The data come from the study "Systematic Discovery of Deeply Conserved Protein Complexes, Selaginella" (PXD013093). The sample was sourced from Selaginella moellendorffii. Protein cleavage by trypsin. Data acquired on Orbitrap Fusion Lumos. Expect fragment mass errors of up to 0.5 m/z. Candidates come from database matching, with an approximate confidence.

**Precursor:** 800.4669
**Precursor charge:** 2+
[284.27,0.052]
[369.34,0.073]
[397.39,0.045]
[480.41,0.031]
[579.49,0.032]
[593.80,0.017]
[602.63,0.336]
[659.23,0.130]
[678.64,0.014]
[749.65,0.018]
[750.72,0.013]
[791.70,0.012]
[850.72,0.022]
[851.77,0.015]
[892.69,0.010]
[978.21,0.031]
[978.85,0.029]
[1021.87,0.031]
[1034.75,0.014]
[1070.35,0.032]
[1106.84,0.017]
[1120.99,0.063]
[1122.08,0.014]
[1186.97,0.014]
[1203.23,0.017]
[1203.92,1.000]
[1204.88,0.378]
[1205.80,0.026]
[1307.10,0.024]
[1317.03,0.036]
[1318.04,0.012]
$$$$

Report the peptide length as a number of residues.
Residue count: 14.

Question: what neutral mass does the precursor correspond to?
It comes to 1598.919 Da, via (m/z − 1.00728) × 2.

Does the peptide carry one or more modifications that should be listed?
Negative.

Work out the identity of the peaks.
480.41 is y3+, 579.49 is y4+, 678.64 is y5+, 749.65 is y6+, 850.72 is y7+, 978.85 is y8+, 1203.92 is y10+, 602.63 is y10++, 1317.03 is y11+, 659.23 is y11++, 284.27 is b3+, 397.39 is b4+, 1021.87 is b10+, 1120.99 is b11+, 1307.10 is b12+, 369.34 is a4+, 1122.08 is b11+ M+1, 1204.88 is y10+ M+1, 1318.04 is y11+ M+1

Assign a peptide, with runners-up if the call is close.
IGIIPQQTAVVWFK
Match confidence: secure